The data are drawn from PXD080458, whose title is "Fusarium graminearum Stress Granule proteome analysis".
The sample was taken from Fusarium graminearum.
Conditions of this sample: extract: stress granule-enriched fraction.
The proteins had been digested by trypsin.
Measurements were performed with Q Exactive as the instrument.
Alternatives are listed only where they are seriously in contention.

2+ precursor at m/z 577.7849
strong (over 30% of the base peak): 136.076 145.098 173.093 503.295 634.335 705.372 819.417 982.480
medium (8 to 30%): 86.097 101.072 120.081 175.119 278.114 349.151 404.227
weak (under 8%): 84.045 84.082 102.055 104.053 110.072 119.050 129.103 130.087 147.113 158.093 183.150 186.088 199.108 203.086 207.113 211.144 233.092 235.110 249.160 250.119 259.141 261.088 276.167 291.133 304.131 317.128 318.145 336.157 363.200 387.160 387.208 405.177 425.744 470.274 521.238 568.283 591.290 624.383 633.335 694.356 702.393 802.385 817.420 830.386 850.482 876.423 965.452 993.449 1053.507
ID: TAYNAMVQTR
Est. probability: 99%
Modifications: none | Molecular formula: C48H79N15O16S | Calculated monoisotopic mass: 1153.5550 Da | Precursor error: +0.2 ppm | Intensity explained: 77% | Cleavages seen: 8 of 9 | Observed mass: 1153.555 Da | Order not shown by the fragments: T1-A2
Fragment ions: Imm-Q-NH3 = 84.05; Imm-Q = 101.07; Imm-M = 104.05; Imm-Y = 136.08; a2+ = 145.10; y1-NH3+ = 158.09; b2+ = 173.09; y1+ = 175.12; internal-NA = 186.09; internal-AM = 203.09; internal-AY-CO = 207.11; internal-AY = 235.11; internal-YN-CO = 250.12; y2-NH3+ = 259.14; y2+ = 276.17; internal-YN = 278.11; internal-NAM = 317.13; b3-H2O+ = 318.15; b3+ = 336.16; internal-AYN = 349.15; y3+ = 404.23; y4+ = 503.30; b5+ = 521.24; y5+ = 634.34; y6+ = 705.37; y7-NH3+ = 802.39; y7+ = 819.42; y8-NH3+ = 965.45; y8+ = 982.48